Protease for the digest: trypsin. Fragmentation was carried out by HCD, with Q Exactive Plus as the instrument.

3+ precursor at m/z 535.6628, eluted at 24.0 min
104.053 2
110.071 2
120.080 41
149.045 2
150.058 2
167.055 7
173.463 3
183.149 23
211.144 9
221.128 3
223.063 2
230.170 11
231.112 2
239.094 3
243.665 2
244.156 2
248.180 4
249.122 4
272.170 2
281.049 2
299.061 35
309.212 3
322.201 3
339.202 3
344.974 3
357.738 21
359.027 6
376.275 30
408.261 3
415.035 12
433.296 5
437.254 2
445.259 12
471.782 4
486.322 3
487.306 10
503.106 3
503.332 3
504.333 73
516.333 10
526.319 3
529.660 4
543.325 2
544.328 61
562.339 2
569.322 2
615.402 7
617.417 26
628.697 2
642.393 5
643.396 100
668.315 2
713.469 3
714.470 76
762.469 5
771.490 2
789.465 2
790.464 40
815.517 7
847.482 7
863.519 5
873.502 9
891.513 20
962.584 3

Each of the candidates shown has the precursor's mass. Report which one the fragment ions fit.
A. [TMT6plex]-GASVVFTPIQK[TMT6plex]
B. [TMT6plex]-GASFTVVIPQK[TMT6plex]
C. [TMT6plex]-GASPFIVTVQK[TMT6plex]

It's A: [TMT6plex]-GASVVFTPIQK[TMT6plex]. Matched b and y ion counts: 14 for A, 6 for B and 3 for C.

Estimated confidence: 99%
Interpreted peaks:
| m/z | ion |
|---|---|
| 120.08 | immonium F |
| 183.15 | int PI-CO |
| 211.14 | int PI |
| 221.13 | int FT-CO |
| 230.17 | intact tag |
| 231.11 | int FT-H2O |
| 244.16 | y2-NH3 2+ |
| 249.12 | int FT |
| 309.21 | y3 2+ |
| 339.20 | int PIQ |
| 357.74 | y4 2+ |
| 376.28 | y1 |
| 408.26 | y5 2+ |
| 445.26 | b3 |
| 486.32 | y2-H2O |
| 487.31 | y2-NH3 |
| 504.33 | y2 |
| 516.33 | a4 |
| 526.32 | b4-H2O |
| 529.66 | p-H2O 3+ |
| 544.33 | b4 |
| 615.40 | a5 |
| 617.42 | y3 |
| 643.40 | b5 |
| 714.47 | y4 |
| 762.47 | a6 |
| 790.46 | b6 |
| 815.52 | y5 |
| 863.52 | a7 |
| 873.50 | b7-H2O |
| 891.51 | b7 |
| 962.58 | y6 |